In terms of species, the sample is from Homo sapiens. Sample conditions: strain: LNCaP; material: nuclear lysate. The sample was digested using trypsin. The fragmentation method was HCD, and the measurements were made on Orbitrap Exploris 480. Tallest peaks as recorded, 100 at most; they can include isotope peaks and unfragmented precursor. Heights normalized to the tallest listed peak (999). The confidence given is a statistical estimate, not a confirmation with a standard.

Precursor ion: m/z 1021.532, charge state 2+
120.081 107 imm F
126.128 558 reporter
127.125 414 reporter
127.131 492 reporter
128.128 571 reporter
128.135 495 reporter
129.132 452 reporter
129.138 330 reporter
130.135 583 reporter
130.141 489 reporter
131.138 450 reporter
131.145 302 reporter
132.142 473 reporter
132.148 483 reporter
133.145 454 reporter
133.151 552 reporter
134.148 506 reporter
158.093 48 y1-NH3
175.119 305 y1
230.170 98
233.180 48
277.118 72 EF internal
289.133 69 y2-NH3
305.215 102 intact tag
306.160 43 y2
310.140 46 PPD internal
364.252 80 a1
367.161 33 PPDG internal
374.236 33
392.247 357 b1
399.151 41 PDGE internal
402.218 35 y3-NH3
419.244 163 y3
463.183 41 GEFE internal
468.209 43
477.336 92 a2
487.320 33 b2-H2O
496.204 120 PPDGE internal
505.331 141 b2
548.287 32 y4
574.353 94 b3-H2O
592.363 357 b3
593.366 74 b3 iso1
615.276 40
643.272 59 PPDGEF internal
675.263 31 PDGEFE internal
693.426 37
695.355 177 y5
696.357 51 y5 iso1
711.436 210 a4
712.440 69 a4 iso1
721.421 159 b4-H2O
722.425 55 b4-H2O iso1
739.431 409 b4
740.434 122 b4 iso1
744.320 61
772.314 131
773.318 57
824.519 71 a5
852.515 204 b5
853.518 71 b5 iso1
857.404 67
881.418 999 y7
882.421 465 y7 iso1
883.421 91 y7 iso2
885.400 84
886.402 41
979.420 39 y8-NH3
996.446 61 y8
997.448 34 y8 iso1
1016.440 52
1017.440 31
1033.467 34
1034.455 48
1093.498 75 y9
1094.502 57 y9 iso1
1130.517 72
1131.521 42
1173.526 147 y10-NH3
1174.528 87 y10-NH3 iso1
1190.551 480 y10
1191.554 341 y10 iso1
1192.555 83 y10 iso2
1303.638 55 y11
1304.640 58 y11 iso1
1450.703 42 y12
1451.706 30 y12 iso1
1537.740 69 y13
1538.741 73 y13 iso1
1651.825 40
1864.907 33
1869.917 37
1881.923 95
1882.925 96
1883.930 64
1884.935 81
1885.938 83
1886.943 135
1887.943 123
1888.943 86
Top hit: [TMTpro]-SISFIPPDGEFELMR (very high, 99%)
Modifications: a TMTpro tag on the N-terminus
Molecular formula: C87[13C]7H145N19[15N]2O27S
Theoretical neutral mass: 2041.0515 Da
Share of listed intensity explained: 89%
Protein: AP-2 complex subunit mu (AP2M1, Q96CW1)
Position in protein: 262-276